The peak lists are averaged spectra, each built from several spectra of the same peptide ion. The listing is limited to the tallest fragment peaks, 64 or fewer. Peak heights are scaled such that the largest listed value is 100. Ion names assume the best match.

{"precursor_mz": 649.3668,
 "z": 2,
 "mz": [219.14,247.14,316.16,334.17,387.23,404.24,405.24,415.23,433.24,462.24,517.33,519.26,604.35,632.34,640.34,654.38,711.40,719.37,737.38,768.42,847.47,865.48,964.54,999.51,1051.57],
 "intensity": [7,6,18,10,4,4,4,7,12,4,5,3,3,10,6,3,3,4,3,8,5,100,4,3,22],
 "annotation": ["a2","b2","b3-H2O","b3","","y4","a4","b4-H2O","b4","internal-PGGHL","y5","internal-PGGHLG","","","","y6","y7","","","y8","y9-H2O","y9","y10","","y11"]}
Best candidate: FVSVPGGHLGISK
Estimated confidence: 99%
Molecular formula: C60H96N16O16
Calculated monoisotopic mass: 1296.7190 Da
Bond coverage: 8 of 12

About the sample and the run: Sample from Zea mays. The peptide ions were fragmented by CID.